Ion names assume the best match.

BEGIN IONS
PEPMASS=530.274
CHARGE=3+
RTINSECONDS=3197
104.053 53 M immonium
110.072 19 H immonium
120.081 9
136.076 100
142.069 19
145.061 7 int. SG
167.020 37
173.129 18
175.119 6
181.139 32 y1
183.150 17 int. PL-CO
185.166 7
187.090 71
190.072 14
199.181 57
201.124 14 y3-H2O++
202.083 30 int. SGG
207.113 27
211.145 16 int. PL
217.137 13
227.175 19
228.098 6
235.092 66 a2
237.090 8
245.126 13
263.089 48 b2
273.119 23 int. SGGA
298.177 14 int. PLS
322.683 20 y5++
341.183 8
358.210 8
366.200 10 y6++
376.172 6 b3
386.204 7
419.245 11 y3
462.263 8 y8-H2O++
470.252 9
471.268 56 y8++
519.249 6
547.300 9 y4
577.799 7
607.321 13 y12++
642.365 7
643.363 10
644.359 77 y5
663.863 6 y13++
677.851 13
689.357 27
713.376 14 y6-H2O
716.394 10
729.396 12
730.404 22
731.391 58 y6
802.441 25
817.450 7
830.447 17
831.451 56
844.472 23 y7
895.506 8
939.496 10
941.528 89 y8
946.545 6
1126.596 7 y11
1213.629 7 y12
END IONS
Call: MMLSGGAPLSPQTHR[Label:13C(6)]
ID confidence: very strong
PTMs: a heavy SILAC label on R15
Molecular formula: C60[13C]6H111N21O20S2
Calculated mass: 1587.7957 Da
Cleavages seen: 10 of 14
Protein match: Long-chain-fatty-acid--CoA ligase 4 (ACSL4, O60488)

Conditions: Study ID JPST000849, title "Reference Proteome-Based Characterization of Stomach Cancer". Material from Homo sapiens was analysed. Sample details: strain: SNU-1; material: cells; health: stomach cancer; fraction: fraction 7. Peptides were generated by digestion with trypsin. Acquired on Q Exactive with HCD.